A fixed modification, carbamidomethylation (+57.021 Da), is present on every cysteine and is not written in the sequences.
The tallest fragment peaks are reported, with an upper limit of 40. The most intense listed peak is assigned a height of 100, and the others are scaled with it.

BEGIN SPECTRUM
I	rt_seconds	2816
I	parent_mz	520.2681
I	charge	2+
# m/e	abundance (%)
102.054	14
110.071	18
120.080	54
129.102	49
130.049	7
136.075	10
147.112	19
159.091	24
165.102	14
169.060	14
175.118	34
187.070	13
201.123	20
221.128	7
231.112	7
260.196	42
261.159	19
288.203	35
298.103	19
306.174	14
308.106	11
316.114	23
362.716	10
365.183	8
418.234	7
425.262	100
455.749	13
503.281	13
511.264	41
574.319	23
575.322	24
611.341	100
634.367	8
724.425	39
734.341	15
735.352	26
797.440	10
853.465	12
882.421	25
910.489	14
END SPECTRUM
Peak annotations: y1 +R (175.12), y2 +I (288.20), y3 +H (425.26), y4 +W (611.34), y4^2+ (306.17), y5 +L (724.43), y5^2+ (362.72), y6 +E (853.47), y7 +G (910.49), y7^2+ (455.75), b2 +EG (187.07), b3 +E (316.11), y6-H2O^2+ (418.23), b2-H2O (169.06), b3-H2O (298.10), a1 (102.05), prec-H2O^2+ (511.26), H immonium (110.07), W immonium (159.09)
Top candidate: EGELWHIR (confidence 0.99)
Modifications: none; Molecular formula: C47H70N14O13; Monoisotopic mass: 1038.5247 Da; Precursor error: -2.9 ppm; Source protein: Protein-cysteine N-palmitoyltransferase HHAT-like protein (HHATL, Q9HCP6); Protein positions: 241-248; Species: Homo sapiens; Residues whose order the peaks leave open: none

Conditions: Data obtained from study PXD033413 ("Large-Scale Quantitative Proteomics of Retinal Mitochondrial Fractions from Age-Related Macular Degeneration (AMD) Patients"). The sample material stems from Homo sapiens. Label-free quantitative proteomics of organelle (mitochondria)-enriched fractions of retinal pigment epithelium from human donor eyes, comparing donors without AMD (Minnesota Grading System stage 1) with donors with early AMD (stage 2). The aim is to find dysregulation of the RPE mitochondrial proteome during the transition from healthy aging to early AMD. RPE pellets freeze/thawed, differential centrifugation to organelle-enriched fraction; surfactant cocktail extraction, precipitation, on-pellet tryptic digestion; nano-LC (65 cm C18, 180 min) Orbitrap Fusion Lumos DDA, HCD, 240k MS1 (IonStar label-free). Experimental condition: material: retinal pigment epithelium, organelle-enriched fraction; clinical group: no AMD (Minnesota Grading System stage 1). The digestion used trypsin. For these measurements the instrument was Orbitrap Fusion Lumos.